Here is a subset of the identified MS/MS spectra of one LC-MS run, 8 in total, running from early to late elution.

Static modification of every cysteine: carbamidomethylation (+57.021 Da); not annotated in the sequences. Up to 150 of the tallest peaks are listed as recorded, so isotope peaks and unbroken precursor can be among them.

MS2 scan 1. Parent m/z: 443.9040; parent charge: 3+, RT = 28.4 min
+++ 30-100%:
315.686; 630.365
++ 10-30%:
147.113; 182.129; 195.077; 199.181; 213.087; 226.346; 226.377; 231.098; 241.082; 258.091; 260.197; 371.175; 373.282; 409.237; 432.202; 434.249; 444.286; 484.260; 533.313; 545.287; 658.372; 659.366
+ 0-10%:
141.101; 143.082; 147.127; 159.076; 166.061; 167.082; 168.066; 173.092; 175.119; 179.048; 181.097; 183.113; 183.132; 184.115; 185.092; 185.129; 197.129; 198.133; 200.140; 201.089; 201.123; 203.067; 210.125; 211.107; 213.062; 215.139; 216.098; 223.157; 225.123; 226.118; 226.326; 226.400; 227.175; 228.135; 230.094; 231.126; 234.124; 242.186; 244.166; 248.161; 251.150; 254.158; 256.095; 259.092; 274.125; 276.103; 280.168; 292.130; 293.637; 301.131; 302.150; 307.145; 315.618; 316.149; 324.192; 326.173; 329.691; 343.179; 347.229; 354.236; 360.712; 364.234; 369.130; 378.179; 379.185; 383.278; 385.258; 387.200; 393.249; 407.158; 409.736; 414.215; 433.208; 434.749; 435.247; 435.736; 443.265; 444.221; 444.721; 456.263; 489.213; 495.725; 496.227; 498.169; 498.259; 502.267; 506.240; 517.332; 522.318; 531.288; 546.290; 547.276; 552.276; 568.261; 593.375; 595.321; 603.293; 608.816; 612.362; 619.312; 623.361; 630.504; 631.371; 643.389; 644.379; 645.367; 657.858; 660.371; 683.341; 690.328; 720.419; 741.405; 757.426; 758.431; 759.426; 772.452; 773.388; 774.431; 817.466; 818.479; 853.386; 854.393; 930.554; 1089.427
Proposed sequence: LLLHYSPQACK
Estimated confidence: 90%
Modified residues: only the fixed ones
Bonds covered: 10 of 10
Protein's organism: Homo sapiens
Precursor neutral mass: 1328.690 Da
Residues whose order the peaks leave open: none
Marked peaks: 147.113 [y1] | 199.181 [a2] | 227.175 [b2] | 293.637 [y5-NH3 2+] | 302.150 [y5 2+] | 307.145 [y2] | 378.179 [y3] | 379.185 [y3 isotope] | 489.213 [y4-NH3] | 495.725 [y8 2+] | 496.227 [y8 2+ isotope] | 506.240 [y4] | 552.276 [y9 2+] | 603.293 [y5] | 608.816 [y10 2+] | 690.328 [y6] | 853.386 [y7] | 854.393 [y7 isotope]

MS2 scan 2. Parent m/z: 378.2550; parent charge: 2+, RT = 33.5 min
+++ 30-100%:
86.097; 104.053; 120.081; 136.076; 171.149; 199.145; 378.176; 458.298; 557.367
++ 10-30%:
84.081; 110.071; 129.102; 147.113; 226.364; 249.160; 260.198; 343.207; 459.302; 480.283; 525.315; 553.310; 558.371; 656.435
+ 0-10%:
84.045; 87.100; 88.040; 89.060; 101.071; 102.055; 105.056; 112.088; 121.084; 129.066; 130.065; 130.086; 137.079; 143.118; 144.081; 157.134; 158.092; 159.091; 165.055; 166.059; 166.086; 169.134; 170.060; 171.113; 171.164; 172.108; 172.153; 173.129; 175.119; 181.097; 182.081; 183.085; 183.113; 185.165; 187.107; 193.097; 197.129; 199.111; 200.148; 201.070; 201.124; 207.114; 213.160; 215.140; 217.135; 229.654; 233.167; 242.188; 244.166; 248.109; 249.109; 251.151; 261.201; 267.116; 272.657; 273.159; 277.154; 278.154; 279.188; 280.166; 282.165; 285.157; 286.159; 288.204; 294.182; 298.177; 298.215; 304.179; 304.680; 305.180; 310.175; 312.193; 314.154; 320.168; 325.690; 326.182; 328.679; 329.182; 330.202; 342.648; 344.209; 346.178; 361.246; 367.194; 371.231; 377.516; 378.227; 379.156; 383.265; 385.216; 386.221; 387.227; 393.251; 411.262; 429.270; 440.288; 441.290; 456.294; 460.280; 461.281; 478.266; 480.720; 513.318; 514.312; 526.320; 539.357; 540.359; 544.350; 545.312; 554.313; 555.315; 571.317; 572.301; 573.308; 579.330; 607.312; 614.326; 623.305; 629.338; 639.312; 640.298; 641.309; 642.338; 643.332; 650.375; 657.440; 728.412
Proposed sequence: VVVPTLK
Estimated confidence: 99%
Modified residues: none
Bonds covered: 6 of 6
Protein's organism: Homo sapiens
Precursor neutral mass: 754.495 Da
Residues whose order the peaks leave open: none
Marked peaks: 84.081 [immonium K-NH3] | 86.097 [immonium L/I] | 87.100 [immonium L/I isotope] | 129.102 [y1-H2O] | 130.086 [y1-NH3] | 147.113 [y1] | 169.134 [internal-VP-CO] | 171.149 [a2] | 172.153 [a2 isotope] | 197.129 [internal-VP] | 199.145 [b2] | 200.148 [b2 isotope] | 215.140 [internal-TL] | 229.654 [y4 2+] | 242.188 [y2-H2O] | 260.198 [y2] | 261.201 [y2 isotope] | 279.188 [y5 2+] | 280.166 [internal-VPT-H2O] | 294.182 [internal-PTL-H2O] | 298.177 [internal-VPT] | 298.215 [b3] | 312.193 [internal-PTL] | 361.246 [y3] | 411.262 [internal-VPTL] | 440.288 [y4-H2O] | 441.290 [y4-H2O isotope] | 458.298 [y4] | 459.302 [y4 isotope] | 539.357 [y5-H2O] | 540.359 [y5-H2O isotope] | 557.367 [y5] | 558.371 [y5 isotope] | 656.435 [y6] | 657.440 [y6 isotope]

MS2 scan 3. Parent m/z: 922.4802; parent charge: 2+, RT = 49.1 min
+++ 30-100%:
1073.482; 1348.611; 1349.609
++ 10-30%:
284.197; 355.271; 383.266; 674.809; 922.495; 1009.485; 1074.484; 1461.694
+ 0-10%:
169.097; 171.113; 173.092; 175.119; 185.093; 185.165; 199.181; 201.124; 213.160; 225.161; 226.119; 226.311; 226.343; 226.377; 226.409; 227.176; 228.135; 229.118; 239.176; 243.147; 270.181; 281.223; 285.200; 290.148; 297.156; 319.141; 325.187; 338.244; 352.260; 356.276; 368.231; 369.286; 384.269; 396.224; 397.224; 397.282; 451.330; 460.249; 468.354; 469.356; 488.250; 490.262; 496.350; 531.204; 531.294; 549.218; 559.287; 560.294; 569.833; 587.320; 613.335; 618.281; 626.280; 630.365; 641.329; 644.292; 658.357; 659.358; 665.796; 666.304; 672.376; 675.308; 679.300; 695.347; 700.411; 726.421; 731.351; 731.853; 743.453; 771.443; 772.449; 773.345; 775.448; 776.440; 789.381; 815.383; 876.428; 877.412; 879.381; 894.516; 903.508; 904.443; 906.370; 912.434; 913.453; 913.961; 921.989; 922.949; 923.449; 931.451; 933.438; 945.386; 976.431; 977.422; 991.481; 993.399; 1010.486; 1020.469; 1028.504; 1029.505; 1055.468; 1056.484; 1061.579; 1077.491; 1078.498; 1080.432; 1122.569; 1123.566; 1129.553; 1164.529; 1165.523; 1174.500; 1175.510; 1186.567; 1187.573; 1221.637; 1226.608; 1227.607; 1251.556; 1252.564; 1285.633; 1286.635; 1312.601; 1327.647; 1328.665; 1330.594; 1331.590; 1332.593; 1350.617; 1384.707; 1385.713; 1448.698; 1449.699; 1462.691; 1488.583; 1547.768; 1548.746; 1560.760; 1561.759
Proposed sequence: LGLVIPSSGSGSGNQSIDR
Estimated confidence: 99%
Modified residues: none
Bonds covered: 13 of 18
Protein's organism: Homo sapiens
Precursor neutral mass: 1842.946 Da
Residues whose order the peaks leave open: L1-G2, G11-S12, G13-Q15, S16-I17
Marked peaks: 171.113 [b2] | 175.119 [y1] | 185.093 [internal-PS] | 185.165 [internal-LV-CO] | 201.124 [internal-SI] | 213.160 [internal-LV] | 229.118 [internal-ID] | 270.181 [internal-GLV] | 284.197 [b3] | 285.200 [b3 isotope] | 290.148 [y2] | 355.271 [a4] | 356.276 [a4 isotope] | 383.266 [b4] | 384.269 [b4 isotope] | 468.354 [a5] | 469.356 [a5 isotope] | 490.262 [y4] | 496.350 [b5] | 626.280 [y13 2+] | 674.809 [y14 2+] | 675.308 [y14 2+ isotope] | 731.351 [y15 2+] | 731.853 [y15 2+ isotope] | 789.381 [y7] | 933.438 [y9] | 1020.469 [y10] | 1077.491 [y11] | 1078.498 [y11 isotope] | 1164.529 [y12] | 1165.523 [y12 isotope] | 1251.556 [y13] | 1252.564 [y13 isotope] | 1330.594 [y14-H2O] | 1331.590 [y14-H2O isotope] | 1332.593 [y14-H2O 2nd isotope] | 1348.611 [y14] | 1349.609 [y14 isotope] | 1350.617 [y14 2nd isotope] | 1461.694 [y15] | 1462.691 [y15 isotope] | 1560.760 [y16] | 1561.759 [y16 isotope]
Likely interfering peptide: APQVYVLPPPEEEM(ox)TK [z=2] - 169.097 [b2] | 297.156 [b3] | 396.224 [b4] | 559.287 [b5] | 658.357 [b6] | 771.443 [b7] | 879.381 [y7] | 976.431 [y8] | 1073.482 [y9] | 1186.567 [y10] | 1285.633 [y11] | 1448.698 [y12] | 1547.768 [y13]

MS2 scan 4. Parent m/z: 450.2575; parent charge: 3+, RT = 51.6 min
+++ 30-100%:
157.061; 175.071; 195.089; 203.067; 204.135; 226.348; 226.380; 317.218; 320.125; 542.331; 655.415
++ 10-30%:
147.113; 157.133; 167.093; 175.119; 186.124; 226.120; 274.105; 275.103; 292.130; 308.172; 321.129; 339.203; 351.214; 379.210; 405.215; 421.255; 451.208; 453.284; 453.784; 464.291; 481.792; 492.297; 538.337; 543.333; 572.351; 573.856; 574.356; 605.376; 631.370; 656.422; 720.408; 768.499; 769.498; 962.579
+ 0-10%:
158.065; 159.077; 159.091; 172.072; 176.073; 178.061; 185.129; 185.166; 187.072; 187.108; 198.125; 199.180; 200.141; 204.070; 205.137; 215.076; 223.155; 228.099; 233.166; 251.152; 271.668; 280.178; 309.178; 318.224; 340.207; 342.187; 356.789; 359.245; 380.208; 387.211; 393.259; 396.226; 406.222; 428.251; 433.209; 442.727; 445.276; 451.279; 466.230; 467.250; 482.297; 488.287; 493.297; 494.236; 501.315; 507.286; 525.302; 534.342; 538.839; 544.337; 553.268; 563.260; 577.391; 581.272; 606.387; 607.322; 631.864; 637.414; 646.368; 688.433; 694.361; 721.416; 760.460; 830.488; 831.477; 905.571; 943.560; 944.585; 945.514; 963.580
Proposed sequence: SDALGHILPQLGK
Estimated confidence: 99%
Modified residues: none
Bonds covered: 12 of 12
Protein's organism: Homo sapiens
Precursor neutral mass: 1347.751 Da
Residues whose order the peaks leave open: none
Marked peaks: 147.113 [y1] | 175.071 [a2] | 176.073 [a2 isotope] | 186.124 [y2-H2O] | 187.108 [y2-NH3] | 203.067 [b2] | 204.070 [b2 isotope] | 204.135 [y2] | 205.137 [y2 isotope] | 271.668 [y5 2+] | 274.105 [b3] | 308.172 [internal-LGH] | 309.178 [internal-LGH isotope] | 317.218 [y3] | 318.224 [y3 isotope] | 339.203 [internal-LPQ] | 340.207 [internal-LPQ isotope] | 379.210 [internal-ALGH] | 396.226 [internal-PQLG] | 421.255 [internal-LGHI] | 428.251 [y4-NH3] | 445.276 [y4] | 453.284 [y8 2+] | 453.784 [y8 2+ isotope] | 481.792 [y9 2+] | 482.297 [y9 2+ isotope] | 525.302 [y5-NH3] | 538.337 [y10 2+] | 538.839 [y10 2+ isotope] | 542.331 [y5] | 543.333 [y5 isotope] | 544.337 [y5 2nd isotope] | 563.260 [b6-H2O] | 573.856 [y11 2+] | 574.356 [y11 2+ isotope] | 581.272 [b6] | 631.370 [y12 2+] | 655.415 [y6] | 656.422 [y6 isotope] | 694.361 [b7] | 768.499 [y7] | 769.498 [y7 isotope] | 905.571 [y8] | 962.579 [y9] | 963.580 [y9 isotope]

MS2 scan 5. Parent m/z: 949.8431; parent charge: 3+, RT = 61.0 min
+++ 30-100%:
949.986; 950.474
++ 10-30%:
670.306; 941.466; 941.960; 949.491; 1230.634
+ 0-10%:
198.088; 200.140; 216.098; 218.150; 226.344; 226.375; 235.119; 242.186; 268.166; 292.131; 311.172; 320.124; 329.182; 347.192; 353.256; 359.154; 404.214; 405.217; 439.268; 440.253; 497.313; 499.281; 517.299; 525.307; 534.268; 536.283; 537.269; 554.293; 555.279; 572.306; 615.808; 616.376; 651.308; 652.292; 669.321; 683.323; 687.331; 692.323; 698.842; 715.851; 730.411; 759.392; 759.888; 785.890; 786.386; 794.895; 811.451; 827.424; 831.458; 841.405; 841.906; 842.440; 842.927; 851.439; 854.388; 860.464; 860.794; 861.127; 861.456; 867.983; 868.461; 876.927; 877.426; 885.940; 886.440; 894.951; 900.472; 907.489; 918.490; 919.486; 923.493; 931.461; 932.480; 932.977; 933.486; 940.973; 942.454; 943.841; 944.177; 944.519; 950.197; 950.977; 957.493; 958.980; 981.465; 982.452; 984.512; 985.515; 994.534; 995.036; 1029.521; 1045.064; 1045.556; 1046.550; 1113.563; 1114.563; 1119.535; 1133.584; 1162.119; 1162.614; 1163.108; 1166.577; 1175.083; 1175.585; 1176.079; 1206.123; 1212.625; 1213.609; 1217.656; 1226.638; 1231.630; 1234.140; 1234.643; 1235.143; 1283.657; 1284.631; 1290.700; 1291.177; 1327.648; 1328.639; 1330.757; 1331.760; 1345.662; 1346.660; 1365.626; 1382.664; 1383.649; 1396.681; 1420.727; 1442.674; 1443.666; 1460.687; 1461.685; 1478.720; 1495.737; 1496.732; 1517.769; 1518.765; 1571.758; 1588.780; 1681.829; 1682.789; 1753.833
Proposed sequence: GPILGSPHTPLFLPHGLEPEAGGTLPSR
Estimated confidence: 90%
Modified residues: none
Bonds covered: 12 of 27
Protein's organism: Homo sapiens
Precursor neutral mass: 2846.507 Da
Residues whose order the peaks leave open: G1-I3, G5-S6, P7-H8, P10-F12, P19-R28
Marked peaks: 268.166 [b3] | 497.313 [a6] | 525.307 [b6] | 759.392 [y15 2+] | 759.888 [y15 2+ isotope] | 811.451 [b16 2+] | 860.464 [b9] | 860.794 [y25 3+] | 861.127 [y25 3+ isotope] | 861.456 [y25 3+ 2nd isotope] | 867.983 [b17 2+] | 923.493 [b18-H2O 2+] | 943.841 [p-H2O 3+] | 944.177 [p-H2O 3+ isotope] | 944.519 [p-H2O 3+ 2nd isotope] | 984.512 [y10] | 985.515 [y10 isotope] | 994.534 [y19 2+] | 995.036 [y19 2+ isotope] | 1045.064 [y20 2+] | 1113.563 [y11] | 1114.563 [y11 isotope] | 1162.119 [y22 2+] | 1162.614 [y22 2+ isotope] | 1163.108 [y22 2+ 2nd isotope] | 1217.656 [b12] | 1226.638 [y12] | 1234.140 [y24 2+] | 1234.643 [y24 2+ isotope] | 1235.143 [y24 2+ 2nd isotope] | 1283.657 [y13] | 1290.700 [y25 2+] | 1330.757 [b13] | 1331.760 [b13 isotope] | 1420.727 [y14] | 1517.769 [y15] | 1518.765 [y15 isotope]

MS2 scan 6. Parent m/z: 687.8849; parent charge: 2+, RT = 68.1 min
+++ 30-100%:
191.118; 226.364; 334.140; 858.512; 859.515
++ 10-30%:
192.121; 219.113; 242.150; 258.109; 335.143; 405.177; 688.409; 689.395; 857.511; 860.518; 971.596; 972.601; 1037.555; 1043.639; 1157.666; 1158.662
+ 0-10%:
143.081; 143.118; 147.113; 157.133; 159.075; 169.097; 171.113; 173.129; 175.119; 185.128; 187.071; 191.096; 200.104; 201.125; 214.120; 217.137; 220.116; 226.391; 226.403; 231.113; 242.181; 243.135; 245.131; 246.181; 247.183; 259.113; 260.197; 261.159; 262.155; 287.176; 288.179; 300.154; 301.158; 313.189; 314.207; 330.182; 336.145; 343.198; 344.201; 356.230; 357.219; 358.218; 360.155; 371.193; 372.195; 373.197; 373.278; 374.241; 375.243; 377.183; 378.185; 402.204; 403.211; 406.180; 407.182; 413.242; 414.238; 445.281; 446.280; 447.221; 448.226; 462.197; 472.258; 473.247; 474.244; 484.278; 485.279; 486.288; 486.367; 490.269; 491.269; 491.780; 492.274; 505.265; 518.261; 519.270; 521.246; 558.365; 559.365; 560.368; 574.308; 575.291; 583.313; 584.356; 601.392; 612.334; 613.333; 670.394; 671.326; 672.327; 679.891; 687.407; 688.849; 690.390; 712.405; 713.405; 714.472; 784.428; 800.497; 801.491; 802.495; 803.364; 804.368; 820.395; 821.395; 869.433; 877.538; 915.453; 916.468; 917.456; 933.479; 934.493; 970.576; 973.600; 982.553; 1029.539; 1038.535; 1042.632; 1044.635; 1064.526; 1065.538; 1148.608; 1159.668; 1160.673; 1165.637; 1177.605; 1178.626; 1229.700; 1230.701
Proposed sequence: FADALGLELAQVK
Estimated confidence: 99%
Modified residues: none
Bonds covered: 10 of 12
Protein's organism: Homo sapiens
Precursor neutral mass: 1373.755 Da
Residues whose order the peaks leave open: F1-A2, L7-E8
Marked peaks: 147.113 [y1] | 191.118 [a2] | 192.121 [a2 isotope] | 219.113 [b2] | 220.116 [b2 isotope] | 242.150 [internal-ALG] | 246.181 [y2] | 247.183 [y2 isotope] | 258.109 [internal-ADA] | 259.113 [internal-ADA isotope] | 300.154 [internal-DAL] | 301.158 [internal-DAL isotope] | 313.189 [internal-LAQ] | 334.140 [b3] | 356.230 [y3-H2O] | 357.219 [y3-NH3] | 371.193 [internal-ADAL] | 372.195 [internal-ADAL isotope] | 374.241 [y3] | 375.243 [y3 isotope] | 377.183 [a4] | 405.177 [b4] | 413.242 [internal-LGLE] | 445.281 [y4] | 490.269 [a5] | 491.269 [a5 isotope] | 518.261 [b5] | 558.365 [y5] | 575.291 [b6] | 800.497 [y7] | 857.511 [y8] | 970.576 [y9]

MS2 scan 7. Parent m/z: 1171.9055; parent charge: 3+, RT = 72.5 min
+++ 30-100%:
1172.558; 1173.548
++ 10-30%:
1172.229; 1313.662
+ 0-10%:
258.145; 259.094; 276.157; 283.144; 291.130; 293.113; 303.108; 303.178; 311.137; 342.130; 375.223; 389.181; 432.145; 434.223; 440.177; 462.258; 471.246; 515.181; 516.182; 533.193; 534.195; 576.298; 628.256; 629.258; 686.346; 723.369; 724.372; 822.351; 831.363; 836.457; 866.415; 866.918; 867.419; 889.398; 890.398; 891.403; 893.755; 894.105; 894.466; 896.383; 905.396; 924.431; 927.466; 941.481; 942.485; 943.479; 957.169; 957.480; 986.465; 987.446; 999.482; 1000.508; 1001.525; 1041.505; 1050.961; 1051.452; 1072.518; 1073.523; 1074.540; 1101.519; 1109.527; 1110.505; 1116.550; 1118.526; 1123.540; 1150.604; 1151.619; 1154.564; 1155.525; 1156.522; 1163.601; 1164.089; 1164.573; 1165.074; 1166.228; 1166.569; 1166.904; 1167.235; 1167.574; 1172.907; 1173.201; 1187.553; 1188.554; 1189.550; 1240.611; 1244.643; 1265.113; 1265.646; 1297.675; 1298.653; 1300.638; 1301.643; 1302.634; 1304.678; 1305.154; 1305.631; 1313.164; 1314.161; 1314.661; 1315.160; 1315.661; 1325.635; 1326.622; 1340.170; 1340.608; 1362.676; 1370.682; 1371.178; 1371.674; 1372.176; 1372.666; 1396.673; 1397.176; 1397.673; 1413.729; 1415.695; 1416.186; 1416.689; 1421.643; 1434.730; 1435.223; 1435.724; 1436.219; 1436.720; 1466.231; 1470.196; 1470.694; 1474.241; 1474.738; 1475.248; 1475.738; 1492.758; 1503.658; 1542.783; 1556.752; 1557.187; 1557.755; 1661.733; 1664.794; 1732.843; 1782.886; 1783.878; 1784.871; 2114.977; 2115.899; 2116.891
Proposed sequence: (ac)-MEETIKDPPTSAVLLDHCHFSQVIFNSVEK
Estimated confidence: 99%
Modified residues: acetylation on the N-terminus
Bonds covered: 16 of 29
Protein's organism: Homo sapiens
Precursor neutral mass: 3512.695 Da
Residues whose order the peaks leave open: M1-E2, I5-K6, P9-D16, H17-C18, S21-V23, E29-K30
Marked peaks: 258.145 [y2-H2O] | 276.157 [y2] | 303.108 [b2] | 375.223 [y3] | 432.145 [b3] | 462.258 [y4] | 515.181 [b4-H2O] | 516.182 [b4-H2O isotope] | 533.193 [b4] | 534.195 [b4 isotope] | 576.298 [y5] | 628.256 [b5-H2O] | 629.258 [b5-H2O isotope] | 723.369 [y6] | 724.372 [y6 isotope] | 836.457 [y7] | 866.415 [y14 2+] | 866.918 [y14 2+ isotope] | 867.419 [y14 2+ 2nd isotope] | 889.398 [b7] | 890.398 [b7 isotope] | 891.403 [b7 2nd isotope] | 986.465 [b8] | 1150.604 [y10] | 1166.228 [p-NH3 3+] | 1166.569 [p-NH3 3+ isotope] | 1166.904 [p-NH3 3+ 2nd isotope] | 1167.235 [p-NH3 3+ 3rd isotope] | 1297.675 [y11] | 1313.164 [y23 2+] | 1370.682 [y24 2+] | 1434.730 [y12] | 1782.886 [b16] | 1783.878 [b16 isotope] | 1784.871 [b16 2nd isotope]

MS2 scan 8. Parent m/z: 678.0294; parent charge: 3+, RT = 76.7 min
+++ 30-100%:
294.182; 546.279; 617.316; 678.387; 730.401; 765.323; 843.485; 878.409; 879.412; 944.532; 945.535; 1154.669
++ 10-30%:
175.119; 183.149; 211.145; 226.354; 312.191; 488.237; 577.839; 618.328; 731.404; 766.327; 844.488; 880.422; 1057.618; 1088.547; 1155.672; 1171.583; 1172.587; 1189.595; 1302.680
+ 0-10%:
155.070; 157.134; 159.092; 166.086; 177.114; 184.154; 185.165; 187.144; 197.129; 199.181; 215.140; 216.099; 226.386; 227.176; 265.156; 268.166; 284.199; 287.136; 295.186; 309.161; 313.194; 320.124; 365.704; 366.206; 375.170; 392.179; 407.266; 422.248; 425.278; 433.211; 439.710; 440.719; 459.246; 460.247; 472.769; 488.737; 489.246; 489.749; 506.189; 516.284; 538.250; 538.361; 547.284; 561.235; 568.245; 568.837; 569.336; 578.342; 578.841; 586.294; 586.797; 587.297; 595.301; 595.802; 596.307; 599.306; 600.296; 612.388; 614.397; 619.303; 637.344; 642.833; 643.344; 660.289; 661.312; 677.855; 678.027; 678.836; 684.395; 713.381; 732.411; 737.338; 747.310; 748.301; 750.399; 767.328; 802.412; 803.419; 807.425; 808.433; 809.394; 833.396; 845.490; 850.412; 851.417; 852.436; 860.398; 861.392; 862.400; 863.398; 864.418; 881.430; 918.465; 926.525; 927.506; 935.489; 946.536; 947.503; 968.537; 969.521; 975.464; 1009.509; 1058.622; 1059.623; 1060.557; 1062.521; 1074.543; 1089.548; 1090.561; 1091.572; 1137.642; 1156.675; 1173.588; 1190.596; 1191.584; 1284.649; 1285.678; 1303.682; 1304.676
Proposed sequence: KMDADGFLPITLIASFHR
Estimated confidence: 99%
Modified residues: none
Bonds covered: 12 of 17
Protein's organism: Homo sapiens
Precursor neutral mass: 2031.066 Da
Residues whose order the peaks leave open: K1-D3, A4-D5, G6-F7, F16-H17
Marked peaks: 175.119 [y1] | 183.149 [internal-LP-CO] | 184.154 [internal-LP-CO isotope] | 187.144 [internal-IT-CO] | 197.129 [internal-IT-H2O] | 199.181 [internal-LI-CO] | 211.145 [internal-LP] | 215.140 [internal-IT] | 227.176 [internal-LI] | 294.182 [internal-PIT-H2O] | 295.186 [internal-PIT-H2O isotope] | 309.161 [y5 2+] | 312.191 [internal-PIT] | 313.194 [internal-PIT isotope] | 320.124 [internal-DGF] | 365.704 [y6 2+] | 366.206 [y6 2+ isotope] | 375.170 [b3] | 422.248 [y7 2+] | 425.278 [internal-LPIT] | 433.211 [internal-DGFL] | 439.710 [b8 2+] | 459.246 [y3] | 460.247 [y3 isotope] | 472.769 [y8 2+] | 488.237 [b9 2+] | 488.737 [b9 2+ isotope] | 538.361 [internal-PITLI] | 546.279 [y4] | 547.284 [y4 isotope] | 561.235 [b5] | 568.837 [y10-H2O 2+] | 569.336 [y10-H2O 2+ isotope] | 577.839 [y10 2+] | 578.342 [y10 2+ isotope] | 578.841 [y10 2+ 2nd isotope] | 586.294 [b11-H2O 2+] | 586.797 [b11-H2O 2+ isotope] | 587.297 [b11-H2O 2+ 2nd isotope] | 595.301 [b11 2+] | 595.802 [b11 2+ isotope] | 596.307 [b11 2+ 2nd isotope] | 599.306 [y5-H2O] | 600.296 [y5-NH3] | 617.316 [y5] | 642.833 [b12-H2O 2+] | 678.027 [p 3+] | 730.401 [y6] | 731.404 [y6 isotope] | 732.411 [y6 2nd isotope] | 747.310 [b7-H2O] | 748.301 [b7-NH3] | 765.323 [b7] | 766.327 [b7 isotope] | 767.328 [b7 2nd isotope] | 843.485 [y7] | 844.488 [y7 isotope] | 845.490 [y7 2nd isotope] | 850.412 [a8] | 851.417 [a8 isotope] | 852.436 [b16-NH3 2+] | 860.398 [b8-H2O] | 878.409 [b8] | 879.412 [b8 isotope] | 880.422 [b8 2nd isotope] | 881.430 [b8 3rd isotope] | 926.525 [y8-H2O] | 927.506 [y8-NH3] | 944.532 [y8] | 945.535 [y8 isotope] | 946.536 [y8 2nd isotope] | 975.464 [b9] | 1057.618 [y9] | 1058.622 [y9 isotope] | 1059.623 [y9 2nd isotope] | 1060.557 [a10] | 1088.547 [b10] | 1089.548 [b10 isotope] | 1090.561 [b10 2nd isotope] | 1091.572 [b10 3rd isotope] | 1137.642 [y10-NH3] | 1154.669 [y10] | 1155.672 [y10 isotope] | 1156.675 [y10 2nd isotope] | 1171.583 [b11-H2O] | 1172.587 [b11-H2O isotope] | 1173.588 [b11-H2O 2nd isotope] | 1189.595 [b11] | 1190.596 [b11 isotope] | 1302.680 [b12] | 1303.682 [b12 isotope] | 1304.676 [b12 2nd isotope]

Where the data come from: Material from Homo sapiens was analysed. Pan-14-3-3 antibody immunoprecipitation from 1 mg lysate on protein A/G magnetic beads, on-bead trypsin digestion, C18 desalting; nanoLC C18 50 cm, 68 min gradient, Orbitrap Exploris 480, DDA HCD positive mode. Recorded for this sample: strain: MCF7; material: cells; extract: pan-14-3-3 immunoprecipitation. The protein sample was treated with trypsin for digestion. The measurements used Orbitrap Exploris 480 as the mass spectrometer and HCD for fragmentation.